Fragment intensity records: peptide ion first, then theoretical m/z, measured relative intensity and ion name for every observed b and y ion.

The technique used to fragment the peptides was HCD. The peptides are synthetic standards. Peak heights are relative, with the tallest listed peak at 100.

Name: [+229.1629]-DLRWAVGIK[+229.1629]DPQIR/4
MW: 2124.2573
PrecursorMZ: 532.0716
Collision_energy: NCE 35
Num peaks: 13
175.119 6 y1
307.695 4 b3(2+)
345.197 22 b1
499.982 1 b9(3+)
513.314 51 y4
538.324 100 b10(3+)
578.356 4 y8(2+)
594.363 27 y13(3+)
613.361 6 b12(3+)
627.890 3 y9(2+)
651.056 1 b13(3+)
663.409 1 y10(2+)
756.448 1 y11(2+)

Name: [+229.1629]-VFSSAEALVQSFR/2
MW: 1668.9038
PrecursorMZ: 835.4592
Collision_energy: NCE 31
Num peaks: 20
175.119 29 y1
329.239 100 b1
476.307 36 b2
537.278 7 y4
563.339 21 b3
636.346 7 y5
650.371 14 b4
721.408 14 b5
749.430 7 y6
820.468 43 y7
850.451 29 b6
921.488 29 b7
949.510 14 y8
1020.547 14 y9
1034.572 29 b8
1107.579 21 y10
1133.640 21 b9
1194.611 29 y11
1261.699 7 b10
1341.680 71 y12

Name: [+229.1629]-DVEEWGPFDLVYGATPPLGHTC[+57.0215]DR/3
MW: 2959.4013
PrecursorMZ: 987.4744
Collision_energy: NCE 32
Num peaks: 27
175.119 9 y1
345.197 6 b1
444.266 7 b2
450.177 4 y3
478.224 11 y8(2+)
526.751 99 y9(2+)
551.224 5 y4
573.308 14 b3
577.275 9 y10(2+)
641.304 3 y12(2+)
688.283 5 y5
702.351 52 b4
722.836 7 y13(2+)
745.305 12 y6
858.389 4 y7
888.430 87 b5
945.452 76 b6
955.441 19 y8
1052.494 100 y9
1153.542 18 y10
1224.579 9 y11
1281.600 25 y12
1304.600 31 b9
1417.684 11 b10
1444.664 19 y13
1516.752 8 b11
1543.732 4 y14

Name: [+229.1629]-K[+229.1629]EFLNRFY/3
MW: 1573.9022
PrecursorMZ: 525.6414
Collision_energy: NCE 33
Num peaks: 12
182.081 42 y1
294.218 40 b1(2+)
329.150 25 y2
358.739 100 b2(2+)
432.273 73 b3(2+)
485.251 7 y3
488.815 84 b4(2+)
545.837 71 b5(2+)
599.294 11 y4
712.378 24 y5
859.446 40 y6
988.489 22 y7

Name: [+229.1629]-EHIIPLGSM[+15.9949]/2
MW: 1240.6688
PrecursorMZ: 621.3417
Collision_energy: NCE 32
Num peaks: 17
166.053 16 y1
253.085 9 y2
310.107 9 y3
359.213 3 b1
361.724 7 b4(2+)
410.250 3 b5(2+)
423.191 3 y4
495.303 2 b7(2+)
496.272 24 b2
520.244 47 y5
609.356 59 b3
633.328 3 y6
722.440 100 b4
819.493 3 b5
932.577 11 b6
989.598 7 b7
1076.630 2 b8

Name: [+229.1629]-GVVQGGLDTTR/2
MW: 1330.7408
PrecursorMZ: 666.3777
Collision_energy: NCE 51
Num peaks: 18
175.119 74 y1
276.167 15 y2
287.192 100 b1
360.188 7 y7(2+)
377.214 50 y3
386.260 91 b2
485.328 52 b3
492.241 4 y4
605.325 1 y5
613.387 18 b4
662.347 2 y6
670.409 16 b5
719.368 3 y7
727.430 20 b6
840.514 1 b7
847.427 1 y8
946.495 1 y9
955.541 2 b8

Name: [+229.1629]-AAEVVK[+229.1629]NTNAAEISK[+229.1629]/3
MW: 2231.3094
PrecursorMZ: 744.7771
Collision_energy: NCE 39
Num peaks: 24
301.207 58 b1
372.244 33 b2
376.276 77 y1
463.308 88 y2
501.287 100 b3
528.845 33 b6(2+)
576.392 58 y3
585.866 30 b7(2+)
600.355 86 b4
636.390 19 b8(2+)
693.411 74 b9(2+)
699.424 58 b5
705.434 30 y4
728.930 44 b10(2+)
764.448 32 b11(2+)
767.454 21 y10(2+)
776.472 35 y5
816.988 12 y11(2+)
828.970 58 b12(2+)
847.509 54 y6
866.522 12 y12(2+)
885.512 11 b13(2+)
961.552 16 y7
966.562 12 y14(2+)

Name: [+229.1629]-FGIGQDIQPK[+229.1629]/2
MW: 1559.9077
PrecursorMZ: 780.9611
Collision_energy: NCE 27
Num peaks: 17
376.276 8 y1
377.239 22 b1
434.260 12 b2
473.328 100 y2
547.344 23 b3
601.387 15 y3
604.366 5 b4
714.471 39 y4
732.424 9 b5
829.498 9 y5
847.451 51 b6
957.557 4 y6
960.535 15 b7
1014.578 15 y7
1088.594 42 b8
1127.662 2 y8
1184.684 11 y9